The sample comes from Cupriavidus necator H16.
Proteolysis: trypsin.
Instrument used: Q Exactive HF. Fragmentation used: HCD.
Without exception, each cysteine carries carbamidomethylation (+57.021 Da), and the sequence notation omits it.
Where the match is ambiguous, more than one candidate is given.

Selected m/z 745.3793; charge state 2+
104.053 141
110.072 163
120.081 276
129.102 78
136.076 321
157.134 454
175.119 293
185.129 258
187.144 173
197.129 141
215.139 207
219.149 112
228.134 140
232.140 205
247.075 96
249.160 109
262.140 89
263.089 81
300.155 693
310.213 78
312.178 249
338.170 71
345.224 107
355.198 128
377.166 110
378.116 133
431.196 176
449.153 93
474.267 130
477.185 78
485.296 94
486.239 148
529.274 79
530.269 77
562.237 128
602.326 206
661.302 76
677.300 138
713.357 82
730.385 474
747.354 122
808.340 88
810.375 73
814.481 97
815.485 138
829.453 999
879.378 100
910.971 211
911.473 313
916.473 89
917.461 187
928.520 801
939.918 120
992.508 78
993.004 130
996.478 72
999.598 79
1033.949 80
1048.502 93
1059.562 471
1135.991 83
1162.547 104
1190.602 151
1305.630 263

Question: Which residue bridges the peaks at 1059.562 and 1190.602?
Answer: Spacing 131.040 -> methionine (M), residue mass 131.040.

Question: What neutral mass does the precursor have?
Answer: (m/z − 1.00728) × 2 = 1488.744 Da.

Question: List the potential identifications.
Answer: ALDMMVVQQELGR
Confidence: firm, 99%

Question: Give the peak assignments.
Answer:
y1 +R 175.119
y2 +G 232.140
y3 +L 345.224
y4 +E 474.267
y5 +Q 602.326
y6 +Q 730.385
y7 +V 829.453
y8 +V 928.520
y9 +M 1059.562
y10 +M 1190.602
y11 +D 1305.630
b2 +AL 185.129
b3 +D 300.155
b4 +M 431.196
b5 +M 562.237
b6 +V 661.302
y6-NH3 713.357
a2 157.134
internal VQ 228.134
internal DM 247.075
internal MM 263.089
internal DMM 378.116
internal DMMV 477.185
Imm-M 104.053

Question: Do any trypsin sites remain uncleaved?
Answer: Zero missed sites.

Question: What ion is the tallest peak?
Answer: Peak at m/z 829.453, assigned y7: the last 7 residues (VQQELGR), charge 1+.

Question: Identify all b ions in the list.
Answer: b2, b3, b4, b5 and b6.